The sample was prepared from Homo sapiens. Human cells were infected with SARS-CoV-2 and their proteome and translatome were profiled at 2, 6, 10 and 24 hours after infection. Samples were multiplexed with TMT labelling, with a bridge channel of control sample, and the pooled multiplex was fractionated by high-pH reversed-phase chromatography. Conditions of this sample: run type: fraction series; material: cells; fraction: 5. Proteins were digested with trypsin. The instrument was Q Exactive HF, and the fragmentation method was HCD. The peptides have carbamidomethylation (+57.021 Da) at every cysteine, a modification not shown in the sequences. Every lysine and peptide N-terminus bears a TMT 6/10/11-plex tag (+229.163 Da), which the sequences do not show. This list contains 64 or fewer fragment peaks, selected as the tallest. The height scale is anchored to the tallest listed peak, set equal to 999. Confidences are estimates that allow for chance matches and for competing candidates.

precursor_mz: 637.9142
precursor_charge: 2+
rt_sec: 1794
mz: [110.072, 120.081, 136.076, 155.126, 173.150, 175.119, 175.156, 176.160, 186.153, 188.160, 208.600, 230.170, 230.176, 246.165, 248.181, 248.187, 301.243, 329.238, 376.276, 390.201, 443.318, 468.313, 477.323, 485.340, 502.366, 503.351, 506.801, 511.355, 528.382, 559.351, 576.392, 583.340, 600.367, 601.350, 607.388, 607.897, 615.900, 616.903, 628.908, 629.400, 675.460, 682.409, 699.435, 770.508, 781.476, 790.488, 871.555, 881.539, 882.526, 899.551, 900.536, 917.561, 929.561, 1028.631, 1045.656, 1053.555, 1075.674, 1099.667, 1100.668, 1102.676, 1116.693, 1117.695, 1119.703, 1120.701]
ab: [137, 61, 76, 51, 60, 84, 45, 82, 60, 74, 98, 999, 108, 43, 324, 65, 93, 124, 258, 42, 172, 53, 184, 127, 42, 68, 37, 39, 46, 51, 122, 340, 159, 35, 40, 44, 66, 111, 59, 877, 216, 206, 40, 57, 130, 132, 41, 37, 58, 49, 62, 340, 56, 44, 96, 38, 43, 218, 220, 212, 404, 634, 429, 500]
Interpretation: VRDVVTK, probability 99%
Mods: only the fixed ones; Molecular formula: C51[13C]8H105N13[15N]2O15; Monoisotopic mass: 1273.8124 Da; Mass error: +1.2 ppm; Matched intensity: 44%; Backbone bonds with an ion: 6 of 6; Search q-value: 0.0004; Precursor neutral mass: 1273.814 Da; Residues the ladder does not order: none
Peak labels:
y1+ +K	376.276
y2+ +T	477.323
y3+ +V	576.392
y4+ +V	675.460
y5+ +D	790.488
b1+ +V	329.238
b2+ +R	485.340
b3+ +D	600.367
b4+ +V	699.435
b6+ +VT	899.551
y6-NH3+	929.561
b2-NH3+	468.313
b3-NH3+	583.340
b4-NH3+	682.409
b5-NH3+	781.476
b6-H2O+	881.539
b6-NH3+	882.526
a1+	301.243
a6+	871.555
precursor-H2O++	628.908
precursor-NH3++	629.400
tag ion	230.170